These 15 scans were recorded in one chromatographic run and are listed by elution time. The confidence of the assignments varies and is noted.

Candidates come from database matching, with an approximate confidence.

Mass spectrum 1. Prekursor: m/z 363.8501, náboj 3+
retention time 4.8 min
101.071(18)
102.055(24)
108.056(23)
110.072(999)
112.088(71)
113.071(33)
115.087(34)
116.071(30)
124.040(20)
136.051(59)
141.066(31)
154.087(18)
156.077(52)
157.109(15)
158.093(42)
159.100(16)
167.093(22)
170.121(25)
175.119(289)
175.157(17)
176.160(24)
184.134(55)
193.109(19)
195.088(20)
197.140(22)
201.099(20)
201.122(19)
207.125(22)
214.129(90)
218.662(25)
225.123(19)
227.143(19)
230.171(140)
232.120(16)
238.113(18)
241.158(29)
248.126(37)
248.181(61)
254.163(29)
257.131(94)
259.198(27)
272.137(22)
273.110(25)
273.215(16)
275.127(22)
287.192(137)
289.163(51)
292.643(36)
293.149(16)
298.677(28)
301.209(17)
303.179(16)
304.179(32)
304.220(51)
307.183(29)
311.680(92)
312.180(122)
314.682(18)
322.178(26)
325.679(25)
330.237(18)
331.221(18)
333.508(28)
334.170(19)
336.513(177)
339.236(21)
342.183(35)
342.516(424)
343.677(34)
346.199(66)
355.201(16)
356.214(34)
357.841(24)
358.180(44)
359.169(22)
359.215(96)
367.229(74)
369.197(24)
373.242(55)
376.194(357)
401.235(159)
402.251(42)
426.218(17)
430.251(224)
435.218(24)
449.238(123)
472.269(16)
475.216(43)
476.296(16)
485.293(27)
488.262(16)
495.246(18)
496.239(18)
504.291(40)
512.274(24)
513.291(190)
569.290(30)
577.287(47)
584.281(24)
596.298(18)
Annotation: 110.072 -> imm(H); 342.516 -> precursor-CH4SO 3+; 376.194 -> y3; 175.119 -> y1; 430.251 -> b2; 513.291 -> b3-CH4SO; 230.171 -> intact tag; 359.215 -> b1; 257.131 -> y4 2+; 112.088 -> imm(R-NH3); 289.163 -> y2; 577.287 -> b3; 158.093 -> y1-NH3; 248.126 -> y4-H2O 2+; 102.055 -> imm(E); 272.137 -> y2-NH3; 359.169 -> y3-NH3; 331.221 -> a1; 495.246 -> y4-H2O; 157.109 -> y1-H2O
Top hit: [+229.1629]-EAM[+15.9949]HSNR
Match confidence: highly likely

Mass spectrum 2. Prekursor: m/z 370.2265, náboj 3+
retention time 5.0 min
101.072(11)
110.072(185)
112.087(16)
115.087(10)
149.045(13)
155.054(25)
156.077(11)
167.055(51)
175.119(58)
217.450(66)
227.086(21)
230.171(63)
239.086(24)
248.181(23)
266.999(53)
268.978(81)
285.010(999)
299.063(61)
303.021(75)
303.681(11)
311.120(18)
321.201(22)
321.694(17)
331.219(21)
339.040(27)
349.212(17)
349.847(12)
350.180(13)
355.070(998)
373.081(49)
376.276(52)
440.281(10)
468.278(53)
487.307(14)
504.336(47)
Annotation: nothing assigned
Top hit: unidentified

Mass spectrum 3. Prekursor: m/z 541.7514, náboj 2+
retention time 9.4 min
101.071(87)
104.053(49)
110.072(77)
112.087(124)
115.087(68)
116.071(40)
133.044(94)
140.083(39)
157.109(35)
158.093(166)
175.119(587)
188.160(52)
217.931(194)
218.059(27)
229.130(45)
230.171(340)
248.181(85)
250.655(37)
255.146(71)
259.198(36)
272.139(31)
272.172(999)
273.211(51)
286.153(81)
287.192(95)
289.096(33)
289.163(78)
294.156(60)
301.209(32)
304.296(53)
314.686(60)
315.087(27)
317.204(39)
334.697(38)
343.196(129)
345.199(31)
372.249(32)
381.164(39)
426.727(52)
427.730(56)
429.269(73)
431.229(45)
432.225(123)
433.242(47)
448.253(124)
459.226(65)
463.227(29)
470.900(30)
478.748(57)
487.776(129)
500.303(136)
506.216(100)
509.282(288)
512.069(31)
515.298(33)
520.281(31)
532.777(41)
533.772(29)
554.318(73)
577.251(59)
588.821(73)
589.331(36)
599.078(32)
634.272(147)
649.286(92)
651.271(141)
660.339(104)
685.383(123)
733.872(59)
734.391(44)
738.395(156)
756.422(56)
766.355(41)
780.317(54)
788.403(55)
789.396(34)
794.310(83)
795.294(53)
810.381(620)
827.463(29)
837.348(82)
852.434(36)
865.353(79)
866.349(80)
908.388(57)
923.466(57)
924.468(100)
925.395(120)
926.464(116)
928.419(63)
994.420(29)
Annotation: 175.119 -> y1; 230.171 -> intact tag; 158.093 -> y1-NH3; 651.271 -> y6; 112.087 -> imm(R-NH3); 432.225 -> b2; 133.044 -> imm(C(cam)); 649.286 -> b4; 837.348 -> b6; 286.153 -> y3-NH3; 908.388 -> b7; 780.317 -> b5; 104.053 -> imm(M); 229.130 -> y2-NH3; 317.204 -> b1; 157.109 -> y1-H2O
Top hit: [+229.1629]-SDC[+57.0215]GMGAR
Match confidence: more likely than not

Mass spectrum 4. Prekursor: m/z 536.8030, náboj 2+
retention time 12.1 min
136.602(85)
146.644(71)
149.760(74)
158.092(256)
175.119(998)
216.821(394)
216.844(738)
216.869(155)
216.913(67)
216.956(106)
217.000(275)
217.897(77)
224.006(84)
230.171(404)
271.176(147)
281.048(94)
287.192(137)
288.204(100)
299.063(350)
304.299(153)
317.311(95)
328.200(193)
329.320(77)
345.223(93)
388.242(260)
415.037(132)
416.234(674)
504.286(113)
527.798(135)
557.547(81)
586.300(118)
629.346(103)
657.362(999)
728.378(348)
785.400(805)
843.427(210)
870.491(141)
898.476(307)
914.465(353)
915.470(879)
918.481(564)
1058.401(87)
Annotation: nothing assigned
Top hit: none found

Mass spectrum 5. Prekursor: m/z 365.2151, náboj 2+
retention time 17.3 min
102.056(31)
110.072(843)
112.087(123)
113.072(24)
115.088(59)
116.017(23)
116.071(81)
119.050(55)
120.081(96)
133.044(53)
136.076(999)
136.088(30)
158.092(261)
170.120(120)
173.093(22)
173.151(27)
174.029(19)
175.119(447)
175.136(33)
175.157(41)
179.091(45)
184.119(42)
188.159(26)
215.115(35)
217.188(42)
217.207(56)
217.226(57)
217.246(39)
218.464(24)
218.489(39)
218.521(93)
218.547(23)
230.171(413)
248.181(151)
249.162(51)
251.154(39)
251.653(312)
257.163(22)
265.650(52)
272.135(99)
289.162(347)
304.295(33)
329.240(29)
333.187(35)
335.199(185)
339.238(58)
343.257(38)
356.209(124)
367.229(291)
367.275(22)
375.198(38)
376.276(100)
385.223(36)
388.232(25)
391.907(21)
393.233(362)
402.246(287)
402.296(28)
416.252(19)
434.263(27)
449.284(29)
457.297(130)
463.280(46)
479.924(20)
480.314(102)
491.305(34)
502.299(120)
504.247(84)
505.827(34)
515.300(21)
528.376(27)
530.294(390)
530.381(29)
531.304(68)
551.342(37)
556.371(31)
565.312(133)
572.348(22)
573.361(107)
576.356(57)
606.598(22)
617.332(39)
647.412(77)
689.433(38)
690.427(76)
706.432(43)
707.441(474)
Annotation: nothing assigned
Top hit: unknown

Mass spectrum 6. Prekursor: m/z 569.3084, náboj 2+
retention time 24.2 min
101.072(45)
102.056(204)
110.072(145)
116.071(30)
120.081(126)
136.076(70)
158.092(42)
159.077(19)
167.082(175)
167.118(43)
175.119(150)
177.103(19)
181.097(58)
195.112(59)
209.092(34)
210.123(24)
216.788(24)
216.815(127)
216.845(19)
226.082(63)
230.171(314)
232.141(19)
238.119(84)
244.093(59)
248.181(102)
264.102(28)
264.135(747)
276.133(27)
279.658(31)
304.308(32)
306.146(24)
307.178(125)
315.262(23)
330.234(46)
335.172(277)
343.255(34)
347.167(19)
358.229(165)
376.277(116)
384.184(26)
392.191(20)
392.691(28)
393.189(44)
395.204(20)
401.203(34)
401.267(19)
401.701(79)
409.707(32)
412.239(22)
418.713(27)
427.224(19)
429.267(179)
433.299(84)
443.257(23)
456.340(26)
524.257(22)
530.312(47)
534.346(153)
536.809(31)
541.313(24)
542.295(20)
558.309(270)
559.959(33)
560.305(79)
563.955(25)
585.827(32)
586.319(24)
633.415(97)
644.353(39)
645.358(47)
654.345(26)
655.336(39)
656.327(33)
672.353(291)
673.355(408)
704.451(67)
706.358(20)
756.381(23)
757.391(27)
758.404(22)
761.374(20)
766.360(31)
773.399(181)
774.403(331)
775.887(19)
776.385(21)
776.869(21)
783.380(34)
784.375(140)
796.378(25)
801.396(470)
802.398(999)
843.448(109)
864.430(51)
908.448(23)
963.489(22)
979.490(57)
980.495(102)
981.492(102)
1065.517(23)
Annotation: nothing assigned
Top hit: unassigned

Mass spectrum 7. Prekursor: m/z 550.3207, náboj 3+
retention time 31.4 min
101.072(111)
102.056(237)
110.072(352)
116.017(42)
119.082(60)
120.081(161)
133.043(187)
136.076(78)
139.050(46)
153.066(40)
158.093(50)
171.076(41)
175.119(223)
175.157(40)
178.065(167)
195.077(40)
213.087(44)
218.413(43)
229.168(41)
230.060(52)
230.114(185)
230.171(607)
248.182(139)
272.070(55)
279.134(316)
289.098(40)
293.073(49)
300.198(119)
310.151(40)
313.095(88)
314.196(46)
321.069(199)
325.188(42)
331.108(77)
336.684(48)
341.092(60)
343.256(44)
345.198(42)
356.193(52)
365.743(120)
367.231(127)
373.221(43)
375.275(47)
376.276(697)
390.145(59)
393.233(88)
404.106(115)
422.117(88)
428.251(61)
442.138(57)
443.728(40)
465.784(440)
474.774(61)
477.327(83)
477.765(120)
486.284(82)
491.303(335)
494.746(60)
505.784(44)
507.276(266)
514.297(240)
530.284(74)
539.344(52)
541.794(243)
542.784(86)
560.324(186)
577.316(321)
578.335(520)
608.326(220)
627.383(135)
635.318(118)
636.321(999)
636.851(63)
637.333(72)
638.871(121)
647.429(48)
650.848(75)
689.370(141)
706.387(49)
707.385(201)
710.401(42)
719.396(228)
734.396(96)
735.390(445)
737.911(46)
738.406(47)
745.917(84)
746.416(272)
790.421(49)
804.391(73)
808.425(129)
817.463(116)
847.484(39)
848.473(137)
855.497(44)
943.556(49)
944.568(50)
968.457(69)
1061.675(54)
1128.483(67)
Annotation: nothing assigned
Top hit: unidentified

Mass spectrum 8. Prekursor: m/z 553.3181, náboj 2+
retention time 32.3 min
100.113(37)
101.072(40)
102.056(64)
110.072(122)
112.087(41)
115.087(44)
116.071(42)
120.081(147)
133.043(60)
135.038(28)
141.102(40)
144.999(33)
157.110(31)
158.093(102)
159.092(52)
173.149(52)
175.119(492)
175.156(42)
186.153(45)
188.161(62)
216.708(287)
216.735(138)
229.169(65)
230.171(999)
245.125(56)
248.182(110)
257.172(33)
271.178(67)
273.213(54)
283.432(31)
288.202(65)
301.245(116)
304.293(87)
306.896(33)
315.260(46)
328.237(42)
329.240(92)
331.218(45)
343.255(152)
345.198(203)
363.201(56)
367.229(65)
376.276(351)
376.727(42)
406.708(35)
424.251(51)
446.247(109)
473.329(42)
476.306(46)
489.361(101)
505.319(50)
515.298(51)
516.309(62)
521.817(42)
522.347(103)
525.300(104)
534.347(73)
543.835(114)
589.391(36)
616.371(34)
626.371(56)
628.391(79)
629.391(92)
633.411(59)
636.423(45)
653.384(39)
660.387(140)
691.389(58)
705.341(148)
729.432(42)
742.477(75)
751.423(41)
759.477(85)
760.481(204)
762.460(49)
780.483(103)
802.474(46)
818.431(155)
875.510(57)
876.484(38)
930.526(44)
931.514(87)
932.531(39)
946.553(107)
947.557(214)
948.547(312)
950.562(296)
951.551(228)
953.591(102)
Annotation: nothing assigned
Top hit: unassigned

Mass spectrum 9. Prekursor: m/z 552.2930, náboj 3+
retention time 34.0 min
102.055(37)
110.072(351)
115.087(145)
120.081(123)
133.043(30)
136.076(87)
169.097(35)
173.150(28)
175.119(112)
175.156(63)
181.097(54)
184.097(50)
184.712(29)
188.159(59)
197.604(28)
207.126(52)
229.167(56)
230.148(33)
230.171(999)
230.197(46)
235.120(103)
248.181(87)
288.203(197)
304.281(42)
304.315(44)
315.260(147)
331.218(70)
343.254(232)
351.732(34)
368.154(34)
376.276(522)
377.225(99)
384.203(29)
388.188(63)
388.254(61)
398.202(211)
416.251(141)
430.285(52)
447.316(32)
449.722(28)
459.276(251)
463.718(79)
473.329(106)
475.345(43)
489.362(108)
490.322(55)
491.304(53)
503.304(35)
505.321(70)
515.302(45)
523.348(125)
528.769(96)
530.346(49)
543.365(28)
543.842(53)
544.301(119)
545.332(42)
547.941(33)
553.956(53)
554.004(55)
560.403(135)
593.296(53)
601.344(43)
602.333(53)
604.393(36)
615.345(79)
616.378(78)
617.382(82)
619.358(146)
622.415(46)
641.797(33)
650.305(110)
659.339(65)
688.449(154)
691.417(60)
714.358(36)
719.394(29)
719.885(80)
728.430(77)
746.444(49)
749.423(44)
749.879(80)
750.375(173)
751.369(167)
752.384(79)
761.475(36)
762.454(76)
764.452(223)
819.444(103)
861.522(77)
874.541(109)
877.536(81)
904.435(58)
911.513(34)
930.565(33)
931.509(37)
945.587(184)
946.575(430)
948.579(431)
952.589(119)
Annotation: nothing assigned
Top hit: unidentified

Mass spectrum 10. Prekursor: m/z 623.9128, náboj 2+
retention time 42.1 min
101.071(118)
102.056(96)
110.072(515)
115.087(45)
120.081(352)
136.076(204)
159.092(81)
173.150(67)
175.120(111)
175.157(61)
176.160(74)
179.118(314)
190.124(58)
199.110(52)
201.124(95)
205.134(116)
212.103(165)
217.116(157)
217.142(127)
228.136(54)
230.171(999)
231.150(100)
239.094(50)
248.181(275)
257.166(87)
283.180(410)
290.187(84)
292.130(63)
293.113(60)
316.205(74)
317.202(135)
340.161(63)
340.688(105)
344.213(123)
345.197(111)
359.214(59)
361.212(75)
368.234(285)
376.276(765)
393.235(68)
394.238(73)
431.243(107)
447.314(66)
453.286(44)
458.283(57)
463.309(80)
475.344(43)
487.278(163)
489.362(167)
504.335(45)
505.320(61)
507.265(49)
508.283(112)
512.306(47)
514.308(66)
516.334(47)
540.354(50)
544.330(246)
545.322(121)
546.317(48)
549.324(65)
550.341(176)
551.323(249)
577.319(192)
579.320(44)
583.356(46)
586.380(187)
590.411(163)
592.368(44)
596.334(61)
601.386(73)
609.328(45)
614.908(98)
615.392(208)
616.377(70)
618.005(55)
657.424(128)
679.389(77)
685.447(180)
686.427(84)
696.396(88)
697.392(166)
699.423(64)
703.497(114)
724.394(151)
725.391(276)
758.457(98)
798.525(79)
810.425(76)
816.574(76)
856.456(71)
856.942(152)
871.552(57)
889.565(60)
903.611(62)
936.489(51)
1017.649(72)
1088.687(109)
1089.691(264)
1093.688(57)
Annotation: nothing assigned
Top hit: not identified

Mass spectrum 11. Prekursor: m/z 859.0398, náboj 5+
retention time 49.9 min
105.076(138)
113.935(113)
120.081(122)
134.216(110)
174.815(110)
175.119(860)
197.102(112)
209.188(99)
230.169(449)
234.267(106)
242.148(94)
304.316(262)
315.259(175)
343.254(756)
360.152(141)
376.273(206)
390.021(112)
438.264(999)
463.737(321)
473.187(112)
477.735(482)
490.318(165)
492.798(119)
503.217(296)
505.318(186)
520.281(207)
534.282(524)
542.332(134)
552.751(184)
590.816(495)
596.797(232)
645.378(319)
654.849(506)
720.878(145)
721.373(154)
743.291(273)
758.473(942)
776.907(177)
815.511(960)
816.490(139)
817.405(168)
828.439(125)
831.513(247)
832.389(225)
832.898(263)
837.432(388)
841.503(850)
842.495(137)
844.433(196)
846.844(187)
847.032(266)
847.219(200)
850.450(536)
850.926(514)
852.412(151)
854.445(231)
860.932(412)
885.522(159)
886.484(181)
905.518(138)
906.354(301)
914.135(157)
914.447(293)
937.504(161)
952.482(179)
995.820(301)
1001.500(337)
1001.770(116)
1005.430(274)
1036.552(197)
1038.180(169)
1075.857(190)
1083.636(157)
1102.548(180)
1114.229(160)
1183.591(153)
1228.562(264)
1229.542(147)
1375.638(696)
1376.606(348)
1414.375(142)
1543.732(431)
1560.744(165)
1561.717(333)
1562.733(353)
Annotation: nothing assigned
Top hit: no peptide assigned

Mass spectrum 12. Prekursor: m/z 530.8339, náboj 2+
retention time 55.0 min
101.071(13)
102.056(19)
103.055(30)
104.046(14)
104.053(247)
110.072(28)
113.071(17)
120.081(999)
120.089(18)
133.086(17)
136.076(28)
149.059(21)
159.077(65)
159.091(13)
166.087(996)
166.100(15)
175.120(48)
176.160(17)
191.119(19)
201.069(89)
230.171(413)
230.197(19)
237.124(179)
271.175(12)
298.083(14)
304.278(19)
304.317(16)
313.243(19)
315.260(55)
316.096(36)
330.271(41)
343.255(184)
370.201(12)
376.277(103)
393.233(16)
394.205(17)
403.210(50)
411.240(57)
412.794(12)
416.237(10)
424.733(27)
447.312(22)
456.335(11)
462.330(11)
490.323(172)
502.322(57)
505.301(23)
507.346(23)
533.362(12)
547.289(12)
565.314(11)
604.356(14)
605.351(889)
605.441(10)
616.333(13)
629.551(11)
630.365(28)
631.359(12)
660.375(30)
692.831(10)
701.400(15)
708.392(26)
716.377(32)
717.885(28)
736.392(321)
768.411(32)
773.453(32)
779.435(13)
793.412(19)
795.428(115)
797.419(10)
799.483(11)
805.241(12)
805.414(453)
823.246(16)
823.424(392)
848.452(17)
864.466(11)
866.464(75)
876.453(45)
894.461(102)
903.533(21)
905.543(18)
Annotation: nothing assigned
Top hit: unassigned

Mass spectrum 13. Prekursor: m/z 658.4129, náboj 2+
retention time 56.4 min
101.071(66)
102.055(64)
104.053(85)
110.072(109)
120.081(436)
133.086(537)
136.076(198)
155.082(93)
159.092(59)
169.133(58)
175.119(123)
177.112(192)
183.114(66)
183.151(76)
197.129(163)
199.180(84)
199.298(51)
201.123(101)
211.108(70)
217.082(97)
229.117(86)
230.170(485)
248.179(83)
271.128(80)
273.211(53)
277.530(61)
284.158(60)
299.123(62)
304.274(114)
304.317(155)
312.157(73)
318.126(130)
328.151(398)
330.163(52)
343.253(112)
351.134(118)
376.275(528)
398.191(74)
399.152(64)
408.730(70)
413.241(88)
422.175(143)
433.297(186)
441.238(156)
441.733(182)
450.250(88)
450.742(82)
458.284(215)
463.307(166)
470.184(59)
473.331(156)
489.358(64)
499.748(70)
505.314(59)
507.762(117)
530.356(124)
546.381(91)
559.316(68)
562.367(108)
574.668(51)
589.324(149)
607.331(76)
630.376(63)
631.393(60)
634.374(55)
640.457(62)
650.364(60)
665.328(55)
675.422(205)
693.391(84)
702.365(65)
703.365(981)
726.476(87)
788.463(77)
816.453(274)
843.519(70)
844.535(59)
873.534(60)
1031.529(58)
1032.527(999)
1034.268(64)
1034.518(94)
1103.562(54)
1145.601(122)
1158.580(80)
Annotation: nothing assigned
Top hit: no peptide assigned

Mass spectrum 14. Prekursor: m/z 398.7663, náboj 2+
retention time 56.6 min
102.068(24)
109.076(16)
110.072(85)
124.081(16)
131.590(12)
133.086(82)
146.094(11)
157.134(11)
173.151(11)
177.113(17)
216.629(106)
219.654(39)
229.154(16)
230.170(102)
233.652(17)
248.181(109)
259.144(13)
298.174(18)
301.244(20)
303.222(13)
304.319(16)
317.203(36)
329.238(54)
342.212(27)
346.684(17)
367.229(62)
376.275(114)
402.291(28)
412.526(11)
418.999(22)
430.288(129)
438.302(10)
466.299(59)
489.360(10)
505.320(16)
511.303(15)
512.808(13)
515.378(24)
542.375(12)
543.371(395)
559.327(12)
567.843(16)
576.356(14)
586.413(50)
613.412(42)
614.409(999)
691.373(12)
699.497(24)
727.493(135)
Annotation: nothing assigned
Top hit: unassigned

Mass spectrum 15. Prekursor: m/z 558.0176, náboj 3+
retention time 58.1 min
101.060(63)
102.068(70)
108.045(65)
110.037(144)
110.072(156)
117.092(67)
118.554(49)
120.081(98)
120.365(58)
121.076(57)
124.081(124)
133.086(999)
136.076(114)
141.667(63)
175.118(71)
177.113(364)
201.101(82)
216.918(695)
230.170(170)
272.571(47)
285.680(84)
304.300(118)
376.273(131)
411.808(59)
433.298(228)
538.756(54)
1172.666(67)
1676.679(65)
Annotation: nothing assigned
Top hit: no reliable match

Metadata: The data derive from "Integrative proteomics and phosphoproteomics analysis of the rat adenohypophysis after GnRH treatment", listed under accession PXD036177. Species sampled: Rattus norvegicus. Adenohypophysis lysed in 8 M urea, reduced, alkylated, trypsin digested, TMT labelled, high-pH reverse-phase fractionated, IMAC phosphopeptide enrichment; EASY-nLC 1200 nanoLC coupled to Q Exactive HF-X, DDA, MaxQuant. The digestion used trypsin. Precursor fragmentation: HCD.